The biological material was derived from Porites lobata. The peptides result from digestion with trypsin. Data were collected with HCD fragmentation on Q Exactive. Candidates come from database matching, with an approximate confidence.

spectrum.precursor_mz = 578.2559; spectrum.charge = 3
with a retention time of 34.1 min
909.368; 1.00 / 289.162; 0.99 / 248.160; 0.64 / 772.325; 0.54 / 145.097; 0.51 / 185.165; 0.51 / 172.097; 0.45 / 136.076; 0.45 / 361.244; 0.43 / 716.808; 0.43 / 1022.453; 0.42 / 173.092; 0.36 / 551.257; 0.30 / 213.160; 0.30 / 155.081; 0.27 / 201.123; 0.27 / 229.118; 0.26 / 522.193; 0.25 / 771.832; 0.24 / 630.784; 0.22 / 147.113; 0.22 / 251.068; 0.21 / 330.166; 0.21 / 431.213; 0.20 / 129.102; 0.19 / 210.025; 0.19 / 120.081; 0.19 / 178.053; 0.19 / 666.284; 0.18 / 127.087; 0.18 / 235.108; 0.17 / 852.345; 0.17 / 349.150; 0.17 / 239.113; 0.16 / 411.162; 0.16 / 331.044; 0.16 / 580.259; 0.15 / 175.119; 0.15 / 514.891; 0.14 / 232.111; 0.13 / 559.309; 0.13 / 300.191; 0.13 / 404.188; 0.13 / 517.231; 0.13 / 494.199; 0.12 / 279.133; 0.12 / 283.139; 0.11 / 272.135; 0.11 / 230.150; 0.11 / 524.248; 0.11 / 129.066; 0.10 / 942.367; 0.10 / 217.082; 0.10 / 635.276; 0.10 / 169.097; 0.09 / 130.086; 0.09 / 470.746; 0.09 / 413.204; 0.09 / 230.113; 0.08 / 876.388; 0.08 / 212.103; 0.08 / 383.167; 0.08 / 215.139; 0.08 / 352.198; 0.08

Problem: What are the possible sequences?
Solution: ATQGDTHLGGEDFDNR
Est. probability: 0.99

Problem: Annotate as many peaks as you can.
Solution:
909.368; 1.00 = y8 / 289.162; 0.99 = y2 / 248.160; 0.64 = unknown / 772.325; 0.54 = y14-NH3²⁺ / 145.097; 0.51 = a2 / 185.165; 0.51 = unknown / 172.097; 0.45 = unknown / 136.076; 0.45 = unknown / 361.244; 0.43 = unknown / 716.808; 0.43 = y13²⁺ / 1022.453; 0.42 = y9 / 173.092; 0.36 = b2 / 551.257; 0.30 = y4 / 213.160; 0.30 = unknown / 155.081; 0.27 = b2-H2O / 201.123; 0.27 = unknown / 229.118; 0.26 = unknown / 522.193; 0.25 = unknown / 771.832; 0.24 = y14-H2O²⁺ / 630.784; 0.22 = y11²⁺ / 147.113; 0.22 = unknown / 251.068; 0.21 = unknown / 330.166; 0.21 = unknown / 431.213; 0.20 = unknown / 129.102; 0.19 = unknown / 210.025; 0.19 = unknown / 120.081; 0.19 = imm F / 178.053; 0.19 = unknown / 666.284; 0.18 = y5 / 127.087; 0.18 = unknown / 235.108; 0.17 = unknown / 852.345; 0.17 = y7 / 349.150; 0.17 = unknown / 239.113; 0.16 = TH internal / 411.162; 0.16 = GDTH internal / 331.044; 0.16 = unknown / 580.259; 0.15 = y10²⁺ / 175.119; 0.15 = y1 / 514.891; 0.14 = unknown / 232.111; 0.13 = unknown / 559.309; 0.13 = unknown / 300.191; 0.13 = unknown / 404.188; 0.13 = y3 / 517.231; 0.13 = unknown / 494.199; 0.12 = unknown / 279.133; 0.12 = unknown / 283.139; 0.11 = b3-H2O / 272.135; 0.11 = y2-NH3 / 230.150; 0.11 = unknown / 524.248; 0.11 = unknown / 129.066; 0.10 = unknown / 942.367; 0.10 = unknown / 217.082; 0.10 = DT internal / 635.276; 0.10 = unknown / 169.097; 0.09 = unknown / 130.086; 0.09 = unknown / 470.746; 0.09 = unknown / 413.204; 0.09 = unknown / 230.113; 0.08 = TQ internal / 876.388; 0.08 = unknown / 212.103; 0.08 = TQ-H2O internal / 383.167; 0.08 = unknown / 215.139; 0.08 = unknown / 352.198; 0.08 = THL internal

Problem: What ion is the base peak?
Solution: m/z 909.368 is identified as y8, representing the last 8 residues (GGEDFDNR), charge 1+.